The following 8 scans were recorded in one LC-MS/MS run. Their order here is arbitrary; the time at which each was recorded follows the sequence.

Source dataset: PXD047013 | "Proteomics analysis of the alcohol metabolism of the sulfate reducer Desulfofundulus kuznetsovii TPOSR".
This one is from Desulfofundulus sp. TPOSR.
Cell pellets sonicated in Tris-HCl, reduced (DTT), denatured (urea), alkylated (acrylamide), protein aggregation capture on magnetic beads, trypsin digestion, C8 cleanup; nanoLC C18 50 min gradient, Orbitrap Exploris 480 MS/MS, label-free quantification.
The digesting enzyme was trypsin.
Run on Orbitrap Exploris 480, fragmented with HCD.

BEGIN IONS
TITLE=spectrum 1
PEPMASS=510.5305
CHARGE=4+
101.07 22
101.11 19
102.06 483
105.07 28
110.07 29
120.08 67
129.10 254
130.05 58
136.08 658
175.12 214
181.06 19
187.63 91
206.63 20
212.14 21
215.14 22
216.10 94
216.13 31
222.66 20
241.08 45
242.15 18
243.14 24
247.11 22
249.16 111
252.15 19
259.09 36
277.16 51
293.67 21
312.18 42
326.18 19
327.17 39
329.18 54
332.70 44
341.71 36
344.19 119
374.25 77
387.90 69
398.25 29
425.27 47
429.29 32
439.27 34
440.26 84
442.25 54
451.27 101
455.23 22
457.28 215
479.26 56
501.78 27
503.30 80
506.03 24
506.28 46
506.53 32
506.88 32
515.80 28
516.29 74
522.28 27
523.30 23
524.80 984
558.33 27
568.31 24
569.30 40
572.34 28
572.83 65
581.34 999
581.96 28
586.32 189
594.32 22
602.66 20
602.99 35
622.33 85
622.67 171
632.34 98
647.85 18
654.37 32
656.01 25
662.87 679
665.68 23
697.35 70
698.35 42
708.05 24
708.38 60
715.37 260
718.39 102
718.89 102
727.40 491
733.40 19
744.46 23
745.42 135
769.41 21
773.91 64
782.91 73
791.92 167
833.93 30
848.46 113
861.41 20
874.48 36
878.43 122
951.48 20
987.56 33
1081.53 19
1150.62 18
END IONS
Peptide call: KSQLEEYLFRIEEAKR
Estimated confidence: secure
Ions assigned:
ion	m/z
Imm-Q	101.07
a1+	101.11
Imm-E	102.06
Imm-F	120.08
Imm-Y	136.08
y1+	175.12
y3++	187.63
internal-SQ	216.10
b2+	216.13
internal-EE-H2O	241.08
internal-QL	242.15
internal-YL-CO	249.16
y4++	252.15
internal-EE	259.09
internal-YL	277.16
b5++	293.67
b3-H2O+	326.18
b3-NH3+	327.17
internal-SQL	329.18
b3+	344.19
y3+	374.25
y9+++	387.90
a4+	429.29
b4-H2O+	439.27
b4-NH3+	440.26
y10+++	442.25
y7++	451.27
b4+	457.28
y4+	503.30
prec-H2O++++	506.03
prec-NH3++++	506.28
prec-NH3++++ isotope	506.53
y8-H2O++	515.80
y8-NH3++	516.29
y8++	524.80
a5+	558.33
b5-H2O+	568.31
b5-NH3+	569.30
y9-H2O++	572.34
y9-NH3++	572.83
y9++	581.34
b5+	586.32
b15+++	622.33
b15+++ isotope	622.67
y5+	632.34
y10-NH3++	654.37
y10++	662.87
b6-H2O+	697.35
b6+	715.37
y11-H2O++	718.39
y11-H2O++ isotope	718.89
y11++	727.40
y6+	745.42
y12-H2O++	782.91
y12++	791.92
y13++	848.46
b7-NH3+	861.41
b7+	878.43
RT: 29.9 min

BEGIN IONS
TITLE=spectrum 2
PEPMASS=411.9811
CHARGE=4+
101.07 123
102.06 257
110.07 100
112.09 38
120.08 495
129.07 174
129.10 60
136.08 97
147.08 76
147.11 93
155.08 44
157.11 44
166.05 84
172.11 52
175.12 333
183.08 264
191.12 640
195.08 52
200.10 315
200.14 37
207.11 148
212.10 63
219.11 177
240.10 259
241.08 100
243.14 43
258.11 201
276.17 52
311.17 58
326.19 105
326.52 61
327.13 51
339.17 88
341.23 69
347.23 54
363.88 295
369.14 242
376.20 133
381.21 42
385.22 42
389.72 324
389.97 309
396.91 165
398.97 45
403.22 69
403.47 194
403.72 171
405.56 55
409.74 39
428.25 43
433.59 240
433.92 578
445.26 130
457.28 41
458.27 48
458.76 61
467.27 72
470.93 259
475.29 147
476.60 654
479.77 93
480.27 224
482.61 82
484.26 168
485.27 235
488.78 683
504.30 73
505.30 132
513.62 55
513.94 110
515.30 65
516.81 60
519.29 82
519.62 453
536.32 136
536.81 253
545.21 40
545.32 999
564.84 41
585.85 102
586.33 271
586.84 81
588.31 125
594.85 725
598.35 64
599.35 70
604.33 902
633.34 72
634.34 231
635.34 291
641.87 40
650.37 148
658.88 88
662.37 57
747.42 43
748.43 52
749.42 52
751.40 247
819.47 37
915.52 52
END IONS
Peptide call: AQEQVLSARPYARR
Estimated confidence: secure
Ions assigned:
ion	m/z
Imm-Q	101.07
Imm-E	102.06
Imm-R-NH3	112.09
Imm-Y	136.08
y1-H2O+	157.11
a2+	172.11
y1+	175.12
b2-NH3+	183.08
b2+	200.10
y8+++	326.19
y9+++	363.88
y10+++	396.91
y6++	409.74
internal-QVLS	428.25
y7++	445.26
y8-H2O++	479.77
y8-NH3++	480.27
y12+++	482.61
y8++	488.78
y9-H2O++	536.32
y9-NH3++	536.81
y9++	545.32
y10-H2O++	585.85
y10++	594.85
y11-NH3++	650.37
y11++	658.88
y5+	662.37
Probable co-eluting peptide: RLAYEIAHTR (3+, m/z 410.56): y2+ 276.17, b3+ 341.23, y4+ 484.26, b4+ 504.30, b5+ 633.34
RT: 13.5 min

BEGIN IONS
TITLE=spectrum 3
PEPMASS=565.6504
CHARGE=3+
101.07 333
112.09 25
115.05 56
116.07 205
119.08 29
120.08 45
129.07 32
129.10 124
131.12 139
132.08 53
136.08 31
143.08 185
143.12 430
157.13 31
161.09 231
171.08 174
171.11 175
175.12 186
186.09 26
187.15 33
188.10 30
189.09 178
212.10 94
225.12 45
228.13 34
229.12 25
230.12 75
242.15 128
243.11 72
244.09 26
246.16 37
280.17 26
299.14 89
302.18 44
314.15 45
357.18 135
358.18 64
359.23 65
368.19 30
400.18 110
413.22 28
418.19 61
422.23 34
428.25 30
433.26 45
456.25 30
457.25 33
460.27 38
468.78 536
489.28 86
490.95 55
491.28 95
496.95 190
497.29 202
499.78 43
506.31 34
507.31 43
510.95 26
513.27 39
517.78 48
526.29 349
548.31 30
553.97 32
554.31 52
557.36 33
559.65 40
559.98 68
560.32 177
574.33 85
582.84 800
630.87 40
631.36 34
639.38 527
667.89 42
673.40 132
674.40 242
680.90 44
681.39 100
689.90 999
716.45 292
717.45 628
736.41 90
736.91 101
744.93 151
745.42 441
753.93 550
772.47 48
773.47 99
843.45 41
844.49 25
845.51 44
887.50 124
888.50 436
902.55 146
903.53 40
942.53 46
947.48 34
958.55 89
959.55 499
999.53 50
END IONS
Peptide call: STQTILDAANHVIRR
Estimated confidence: secure
Ions assigned:
ion	m/z
Imm-Q	101.07
Imm-R-NH3	112.09
internal-AA	143.08
a2+	161.09
b2-H2O+	171.08
y1+	175.12
internal-AN	186.09
b2+	189.09
internal-TQ-H2O	212.10
internal-LD	229.12
internal-TQ	230.12
b3-H2O+	299.14
b4-H2O+	400.18
b4+	418.19
y7++	433.26
y8-NH3++	460.27
y8++	468.78
b5-H2O+	513.27
y9-NH3++	517.78
y9++	526.29
prec-H2O+++	559.65
prec-H2O+++ isotope	559.98
y10-NH3++	574.33
y10++	582.84
y11-NH3++	630.87
y11++	639.38
y12-H2O++	680.90
y12-NH3++	681.39
y12++	689.90
y13-H2O++	744.93
y13-NH3++	745.42
y13++	753.93
Probable co-eluting peptide: AVGGQPLFIAR (2+, m/z 564.83): b2+ 171.11, b3+ 228.13, y2+ 246.16, b5+ 413.22, y4+ 506.31, y6+ 716.45, y9+ 958.55
RT: 26.4 min

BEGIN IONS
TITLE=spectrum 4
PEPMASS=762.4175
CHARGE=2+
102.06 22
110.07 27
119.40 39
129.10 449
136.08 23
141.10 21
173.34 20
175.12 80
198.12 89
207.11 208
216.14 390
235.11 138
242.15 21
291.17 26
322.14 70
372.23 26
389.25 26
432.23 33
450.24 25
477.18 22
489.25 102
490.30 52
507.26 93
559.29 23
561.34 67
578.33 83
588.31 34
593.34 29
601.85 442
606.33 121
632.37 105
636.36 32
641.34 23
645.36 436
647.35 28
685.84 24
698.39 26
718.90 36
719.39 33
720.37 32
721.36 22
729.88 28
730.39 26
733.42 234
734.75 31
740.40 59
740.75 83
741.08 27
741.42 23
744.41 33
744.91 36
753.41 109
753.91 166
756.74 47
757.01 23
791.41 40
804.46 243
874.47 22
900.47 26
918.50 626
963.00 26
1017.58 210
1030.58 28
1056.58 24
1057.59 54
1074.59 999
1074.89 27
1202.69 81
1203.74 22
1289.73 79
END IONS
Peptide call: SFSKGVNATAATLTR
Estimated confidence: secure
Ions assigned:
ion	m/z
y1+	175.12
internal-SK-H2O	198.12
a2+	207.11
internal-SK	216.14
b2+	235.11
b3+	322.14
y3-NH3+	372.23
y3+	389.25
b4-H2O+	432.23
b4+	450.24
b5-H2O+	489.25
y4+	490.30
b5+	507.26
b12-H2O++	559.29
y5+	561.34
a6+	578.33
b6-H2O+	588.31
y12-NH3++	593.34
y12++	601.85
b6+	606.33
y6+	632.37
y13-H2O++	636.36
y13++	645.36
y14++	718.90
b7+	720.37
y7+	733.42
prec-H2O++	753.41
prec-NH3++	753.91
b8+	791.41
y8+	804.46
y9+	918.50
y10+	1017.58
y11-H2O+	1056.58
y11+	1074.59
y12+	1202.69
y13+	1289.73
RT: 18.0 min

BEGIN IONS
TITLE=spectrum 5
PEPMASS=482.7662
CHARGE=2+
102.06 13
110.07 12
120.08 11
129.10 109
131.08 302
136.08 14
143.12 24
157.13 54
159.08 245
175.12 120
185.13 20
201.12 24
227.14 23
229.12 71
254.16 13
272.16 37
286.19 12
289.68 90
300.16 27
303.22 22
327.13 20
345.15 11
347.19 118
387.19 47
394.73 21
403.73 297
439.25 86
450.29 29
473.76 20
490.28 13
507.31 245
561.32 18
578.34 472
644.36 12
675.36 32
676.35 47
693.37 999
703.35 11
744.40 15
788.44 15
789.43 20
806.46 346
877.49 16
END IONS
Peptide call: SAIDAGFKR
Estimated confidence: secure
Ions assigned:
ion	m/z
Imm-F	120.08
a2+	131.08
internal-AI-CO	157.13
b2+	159.08
y1+	175.12
internal-AI	185.13
internal-ID-CO	201.12
internal-ID	229.12
y4++	254.16
b3+	272.16
y2-NH3+	286.19
y5++	289.68
internal-AID	300.16
y2+	303.22
y6++	347.19
b4+	387.19
y7-H2O++	394.73
y7++	403.73
y8++	439.25
y3+	450.29
prec-H2O++	473.76
y4-NH3+	490.28
y4+	507.31
y5-NH3+	561.32
y5+	578.34
y6-H2O+	675.36
y6-NH3+	676.35
y6+	693.37
y7-NH3+	789.43
y7+	806.46
y8+	877.49
RT: 13.7 min

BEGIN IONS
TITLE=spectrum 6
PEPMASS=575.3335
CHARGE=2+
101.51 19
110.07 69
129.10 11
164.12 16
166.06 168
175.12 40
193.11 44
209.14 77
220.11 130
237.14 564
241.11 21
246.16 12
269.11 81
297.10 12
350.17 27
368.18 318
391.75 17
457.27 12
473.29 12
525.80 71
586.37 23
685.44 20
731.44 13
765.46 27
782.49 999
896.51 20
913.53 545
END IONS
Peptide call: VHMPVLNAIR
Estimated confidence: secure
Ions assigned:
ion	m/z
Imm-H	110.07
y1+	175.12
a2+	209.14
b2+	237.14
internal-HM-CO	241.11
internal-HM	269.11
b3-H2O+	350.17
b3+	368.18
y7++	391.75
y8++	457.27
y4+	473.29
y9++	525.80
y5+	586.37
y6+	685.44
y7-NH3+	765.46
y7+	782.49
y8-NH3+	896.51
y8+	913.53
RT: 24.7 min

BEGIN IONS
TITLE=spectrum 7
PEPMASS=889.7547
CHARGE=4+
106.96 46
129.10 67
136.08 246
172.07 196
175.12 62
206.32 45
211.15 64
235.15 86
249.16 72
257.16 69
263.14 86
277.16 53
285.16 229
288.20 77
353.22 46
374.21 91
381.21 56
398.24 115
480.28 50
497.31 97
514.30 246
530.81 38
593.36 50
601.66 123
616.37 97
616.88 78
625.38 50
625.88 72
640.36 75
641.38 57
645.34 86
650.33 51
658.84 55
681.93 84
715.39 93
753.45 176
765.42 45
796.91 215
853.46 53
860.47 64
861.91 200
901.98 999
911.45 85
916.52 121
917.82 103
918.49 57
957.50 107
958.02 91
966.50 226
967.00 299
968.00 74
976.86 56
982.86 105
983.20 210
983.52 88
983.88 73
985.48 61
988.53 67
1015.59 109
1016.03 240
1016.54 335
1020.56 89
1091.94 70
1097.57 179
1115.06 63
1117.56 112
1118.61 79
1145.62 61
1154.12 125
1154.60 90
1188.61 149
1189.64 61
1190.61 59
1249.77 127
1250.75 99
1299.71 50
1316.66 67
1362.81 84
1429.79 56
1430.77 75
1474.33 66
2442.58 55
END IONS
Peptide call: GNLLVIPVKDSLLYVEPLYLQAEQSKMPELR
Estimated confidence: probable
Ions assigned:
ion	m/z
Imm-Y	136.08
b2+	172.07
y1+	175.12
internal-IP	211.15
internal-YV-CO	235.15
internal-LY-CO	249.16
a3+	257.16
internal-YV	263.14
internal-LY	277.16
b3+	285.16
y2+	288.20
internal-PLY	374.21
b4-NH3+	381.21
b4+	398.24
b5-NH3+	480.28
b5+	497.31
y4+	514.30
b6-NH3+	593.36
y15+++	601.66
b12-H2O++	616.37
b12-NH3++	616.88
b12++	625.38
b12++ isotope	625.88
y5+	645.34
y11-NH3++	650.33
y11++	658.84
b13++	681.93
y12++	715.39
y13++	796.91
y14++	853.46
y7+	860.47
y15++	901.98
y16-H2O++	957.50
y16++	966.50
y16++ isotope	967.00
y25+++	982.86
y8+	988.53
y17++	1016.03
y17++ isotope	1016.54
y26+++	1020.56
y18++	1097.57
y9+	1117.56
y19++	1154.12
y10+	1188.61
b12+	1249.77
y11+	1316.66
RT: 47.3 min

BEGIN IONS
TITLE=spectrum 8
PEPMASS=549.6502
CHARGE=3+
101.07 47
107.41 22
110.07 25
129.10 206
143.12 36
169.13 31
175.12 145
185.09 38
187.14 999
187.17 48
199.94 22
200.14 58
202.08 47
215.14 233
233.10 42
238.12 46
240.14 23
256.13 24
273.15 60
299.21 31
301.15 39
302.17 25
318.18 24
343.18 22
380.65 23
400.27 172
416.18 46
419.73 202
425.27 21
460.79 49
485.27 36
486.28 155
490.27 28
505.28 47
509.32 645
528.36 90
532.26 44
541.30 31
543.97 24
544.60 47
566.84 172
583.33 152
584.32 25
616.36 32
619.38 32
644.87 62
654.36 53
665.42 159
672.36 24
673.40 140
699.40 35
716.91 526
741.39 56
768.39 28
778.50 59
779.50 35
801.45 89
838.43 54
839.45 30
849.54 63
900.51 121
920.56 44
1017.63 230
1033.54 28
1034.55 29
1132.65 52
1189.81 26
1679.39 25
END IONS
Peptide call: TLSGGVDPAALHKPKR
Estimated confidence: secure
Ions assigned:
ion	m/z
Imm-H	110.07
y1+	175.12
a2+	187.14
internal-SGG	202.08
b2+	215.14
internal-PAA	240.14
internal-SGGV	301.15
b3+	302.17
y3+	400.27
y7++	425.27
y8++	460.79
y9++	509.32
y4+	528.36
prec-NH3+++	543.97
y10++	566.84
y11++	616.36
y12++	644.87
y5+	665.42
y13++	673.40
y14++	716.91
y6+	778.50
y7+	849.54
y8+	920.56
y9+	1017.63
y10+	1132.65
RT: 12.6 min